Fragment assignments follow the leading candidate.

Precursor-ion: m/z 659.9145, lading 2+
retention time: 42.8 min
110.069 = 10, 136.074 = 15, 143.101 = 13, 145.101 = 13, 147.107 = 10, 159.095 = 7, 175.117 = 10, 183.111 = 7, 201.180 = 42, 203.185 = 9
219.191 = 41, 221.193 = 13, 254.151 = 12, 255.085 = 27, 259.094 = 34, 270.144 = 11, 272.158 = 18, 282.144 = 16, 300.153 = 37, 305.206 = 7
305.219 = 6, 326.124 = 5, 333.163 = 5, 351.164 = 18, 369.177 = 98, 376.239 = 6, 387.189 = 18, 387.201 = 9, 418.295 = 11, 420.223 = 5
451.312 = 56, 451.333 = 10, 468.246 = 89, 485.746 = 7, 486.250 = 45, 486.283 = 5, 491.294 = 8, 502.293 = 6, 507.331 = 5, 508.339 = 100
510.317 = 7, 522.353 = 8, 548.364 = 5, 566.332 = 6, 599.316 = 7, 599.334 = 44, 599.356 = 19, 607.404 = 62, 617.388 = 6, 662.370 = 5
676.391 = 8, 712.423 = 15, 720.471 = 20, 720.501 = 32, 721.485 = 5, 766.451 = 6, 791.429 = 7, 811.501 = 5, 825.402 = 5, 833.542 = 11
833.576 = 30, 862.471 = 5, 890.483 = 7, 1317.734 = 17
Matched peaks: 272.158 -> a3; 282.144 -> b3-H2O; 300.153 -> b3; 369.177 -> b4-H2O; 387.189 -> b4; 451.312 -> y1; 468.246 -> b5-H2O; 486.250 -> b5; 508.339 -> y2; 599.334 -> b6; 607.404 -> y3; 712.423 -> b7; 720.501 -> y4; 811.501 -> b8; 833.576 -> y5
Suggested sequence: (ac)-GSISVLLVGK(itraq8) - firm, 99%
Mods: acetylation on the N-terminus and an iTRAQ 8-plex tag on K10; Chemical formula: C53[13C]7H107N14[15N]O17; Mass error: -2.3 ppm; Explained intensity: 55%; Bonds covered: 7 of 9; Order taken from the database: G1-I3

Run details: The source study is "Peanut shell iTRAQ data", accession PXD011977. The sample analysed here came from Arachis hypogaea. Proteomic identification and quantitation of peanut shells under different treatment conditions. Samples were iTRAQ-labelled, pooled into two multiplexed sets, and each set was separated into high-pH reversed-phase fractions analysed by LC-MS/MS. Experimental condition: run type: fraction series; material: shell; extract: high-pH reversed-phase peptide fraction; itraq channels: mixed treatment conditions. Digestion: trypsin. Analysis was carried out on TripleTOF 5600.